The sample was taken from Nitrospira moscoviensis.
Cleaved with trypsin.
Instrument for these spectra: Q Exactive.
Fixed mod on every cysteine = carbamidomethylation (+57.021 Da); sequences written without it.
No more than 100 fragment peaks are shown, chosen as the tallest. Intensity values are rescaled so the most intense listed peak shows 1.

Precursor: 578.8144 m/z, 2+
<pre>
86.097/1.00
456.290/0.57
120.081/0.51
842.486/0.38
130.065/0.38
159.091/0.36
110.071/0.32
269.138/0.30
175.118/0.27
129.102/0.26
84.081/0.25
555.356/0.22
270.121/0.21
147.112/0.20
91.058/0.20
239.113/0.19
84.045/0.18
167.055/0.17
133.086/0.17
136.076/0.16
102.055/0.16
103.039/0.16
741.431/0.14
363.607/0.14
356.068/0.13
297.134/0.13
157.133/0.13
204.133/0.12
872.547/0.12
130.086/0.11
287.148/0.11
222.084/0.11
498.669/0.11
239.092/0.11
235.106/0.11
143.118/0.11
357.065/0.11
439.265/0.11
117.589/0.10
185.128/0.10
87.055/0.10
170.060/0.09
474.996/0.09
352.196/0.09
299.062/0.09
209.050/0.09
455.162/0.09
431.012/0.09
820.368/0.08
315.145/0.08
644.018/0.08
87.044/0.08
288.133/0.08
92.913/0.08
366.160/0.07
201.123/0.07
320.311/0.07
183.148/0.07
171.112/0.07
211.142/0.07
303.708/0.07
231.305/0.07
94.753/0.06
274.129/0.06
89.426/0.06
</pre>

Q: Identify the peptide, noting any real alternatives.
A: QWTWVPLAR (confident, 99%)

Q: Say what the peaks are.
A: 84.05 = imm. Q-NH3 | 86.10 = imm. L/I | 159.09 = imm. W | 175.12 = y1 | 287.15 = a2 | 297.13 = b2-H2O | 315.15 = b2 | 439.27 = y4-NH3 | 456.29 = y4 | 555.36 = y5 | 741.43 = y6 | 842.49 = y7

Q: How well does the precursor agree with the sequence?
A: m/z calculated: 578.8167. Resulting error: -4.0 ppm.

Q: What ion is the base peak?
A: mz=86.097; ion=imm. L/I; description=the immonium ion of leucine or isoleucine

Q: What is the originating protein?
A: Biosynthetic peptidoglycan transglycosylase (mtgA, A0A0K2GK69), residues 70 to 78.